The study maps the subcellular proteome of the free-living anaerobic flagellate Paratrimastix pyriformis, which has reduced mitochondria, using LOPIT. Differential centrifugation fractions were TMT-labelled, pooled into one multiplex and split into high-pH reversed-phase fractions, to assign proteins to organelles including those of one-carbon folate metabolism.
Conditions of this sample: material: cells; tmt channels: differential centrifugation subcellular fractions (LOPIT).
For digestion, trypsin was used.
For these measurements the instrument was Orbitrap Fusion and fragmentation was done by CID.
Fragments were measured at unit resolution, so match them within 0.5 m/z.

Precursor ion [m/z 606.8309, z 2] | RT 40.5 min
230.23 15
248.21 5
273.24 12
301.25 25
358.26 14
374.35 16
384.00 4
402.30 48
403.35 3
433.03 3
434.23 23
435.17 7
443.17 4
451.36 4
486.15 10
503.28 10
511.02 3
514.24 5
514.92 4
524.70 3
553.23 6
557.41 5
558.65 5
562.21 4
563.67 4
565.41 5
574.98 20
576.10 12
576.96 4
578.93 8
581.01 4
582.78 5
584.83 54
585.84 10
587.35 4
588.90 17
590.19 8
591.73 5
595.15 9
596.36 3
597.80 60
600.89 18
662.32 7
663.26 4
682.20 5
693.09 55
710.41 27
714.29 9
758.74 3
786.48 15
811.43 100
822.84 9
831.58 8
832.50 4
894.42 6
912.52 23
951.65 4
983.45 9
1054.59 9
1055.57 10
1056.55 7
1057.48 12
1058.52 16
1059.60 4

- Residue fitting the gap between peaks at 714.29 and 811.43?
  The gap equals 97.14 and corresponds to proline (P), which has a residue mass of 97.05.

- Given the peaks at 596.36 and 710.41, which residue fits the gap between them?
  Gap of 114.05 observed, consistent with residue mass 114.04 for asparagine (N).

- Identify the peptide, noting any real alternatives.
  - [TMT6plex]-ATPPNPSGSR | almost certain, 99%

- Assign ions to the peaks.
  a1	273.24
b1	301.25
a2	374.35
b2	402.30
b2 13C	403.35
y5	503.28
b4	596.36
p-H2O^2+	597.80
b5	710.41
y7	714.29
y8	811.43
y9	912.52
b8	951.65

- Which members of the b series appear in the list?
  b1, b2, b4, b5 and b8.